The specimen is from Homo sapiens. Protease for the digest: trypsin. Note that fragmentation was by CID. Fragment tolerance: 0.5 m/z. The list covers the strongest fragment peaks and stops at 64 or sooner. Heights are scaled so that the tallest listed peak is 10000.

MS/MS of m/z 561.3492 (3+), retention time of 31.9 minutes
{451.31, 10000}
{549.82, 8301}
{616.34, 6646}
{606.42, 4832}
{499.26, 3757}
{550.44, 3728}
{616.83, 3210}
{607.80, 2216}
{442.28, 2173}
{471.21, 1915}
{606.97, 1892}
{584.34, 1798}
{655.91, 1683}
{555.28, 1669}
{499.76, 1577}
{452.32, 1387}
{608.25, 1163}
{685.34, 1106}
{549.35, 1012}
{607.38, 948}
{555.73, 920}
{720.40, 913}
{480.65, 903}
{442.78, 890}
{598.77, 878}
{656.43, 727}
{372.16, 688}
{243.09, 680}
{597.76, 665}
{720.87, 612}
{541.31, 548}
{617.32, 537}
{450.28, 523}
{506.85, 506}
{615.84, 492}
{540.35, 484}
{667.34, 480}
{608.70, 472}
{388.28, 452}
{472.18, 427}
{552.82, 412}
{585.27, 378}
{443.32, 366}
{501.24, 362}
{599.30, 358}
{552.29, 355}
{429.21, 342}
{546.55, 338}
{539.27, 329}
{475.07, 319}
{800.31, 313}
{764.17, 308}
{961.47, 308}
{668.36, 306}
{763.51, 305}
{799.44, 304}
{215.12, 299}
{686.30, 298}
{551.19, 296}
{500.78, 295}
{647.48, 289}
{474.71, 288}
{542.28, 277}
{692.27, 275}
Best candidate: LEEVLTNK[TMTpro]K[TMTpro]
Confidence: near certain, 99%
Competing matches: none found
Mods: a TMTpro tag on K8 and a TMTpro tag on K9 | Molecular formula: C63[13C]14H134N14[15N]4O22 | Error: -0.8 ppm | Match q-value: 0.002 | From protein: Glutathione S-transferase omega-1 (GSTO1, P78417) | Organism: Homo sapiens | Precursor neutral mass: 1681.026 Da | Order not shown by the fragments: L1-E2
Peak identities: a2 (215.12), b2 (243.09), b3 (372.16), y2 2+ (442.28), y1 (451.31), y1 isotope (452.32), b4 (471.21), b4 isotope (472.18), y7 3+ (480.65), y3 2+ (499.26), y4 2+ (549.82), precursor-H2O 3+ (555.73), b5 (584.34), b5 isotope (585.27), y5 2+ (606.42), b8-NH3 2+ or b8-H2O 2+ (607.80), b8 2+ (616.34), y6 2+ (655.91), b6 (685.34), b6 isotope (686.30), y7 2+ (720.40), b7 (799.44)